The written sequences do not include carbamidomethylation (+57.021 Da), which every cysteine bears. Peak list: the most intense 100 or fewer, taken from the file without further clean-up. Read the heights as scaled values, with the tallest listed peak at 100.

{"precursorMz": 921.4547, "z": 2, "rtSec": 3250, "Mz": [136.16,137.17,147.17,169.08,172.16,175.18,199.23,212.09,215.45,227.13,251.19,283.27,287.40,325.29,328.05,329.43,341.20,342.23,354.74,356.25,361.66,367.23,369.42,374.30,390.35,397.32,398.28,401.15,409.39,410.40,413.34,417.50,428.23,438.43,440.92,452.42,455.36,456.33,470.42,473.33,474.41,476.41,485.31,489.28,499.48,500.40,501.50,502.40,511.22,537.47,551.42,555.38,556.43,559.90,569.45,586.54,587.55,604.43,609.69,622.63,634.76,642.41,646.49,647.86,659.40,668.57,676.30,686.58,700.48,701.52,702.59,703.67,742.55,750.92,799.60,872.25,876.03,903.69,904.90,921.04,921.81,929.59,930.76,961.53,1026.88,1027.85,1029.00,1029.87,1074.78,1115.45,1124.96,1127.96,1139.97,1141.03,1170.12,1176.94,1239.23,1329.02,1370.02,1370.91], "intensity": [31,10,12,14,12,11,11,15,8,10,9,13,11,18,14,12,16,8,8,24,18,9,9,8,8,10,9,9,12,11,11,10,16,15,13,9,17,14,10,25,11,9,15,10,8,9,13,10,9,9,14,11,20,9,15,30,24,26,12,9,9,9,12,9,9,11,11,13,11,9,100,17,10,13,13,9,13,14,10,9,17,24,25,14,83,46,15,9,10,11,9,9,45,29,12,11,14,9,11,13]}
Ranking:
1. NGDSVMVLPNIPEEEAK (prob. 99%)
Precursor error: +3.9 ppm
Share of listed intensity explained: 26%
Bond coverage: 9 of 16
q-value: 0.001
Neutral mass: 1840.895 Da
Fragment ions: b3 287.40, b4 374.30, b5 473.33, y4 476.41, b6-H2O 586.54, b6 604.43, b7-NH3 686.58, y6 702.59, b8-NH3 799.60, y8 929.59, y9 1026.88, y10 1139.97, y12 1370.02

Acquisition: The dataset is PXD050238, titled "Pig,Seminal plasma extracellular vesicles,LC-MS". The sample was taken from Sus scrofa domesticus. Experimental condition: strain: Yorkshire; material: seminal plasma extracellular vesicles; extract: ultracentrifugation-isolated vesicles, urea lysis, FASP trypsin digest. Protease: trypsin. Mass spectrometer Orbitrap Fusion, fragmentation HCD. Fragment m/z values are accurate only to about 0.5.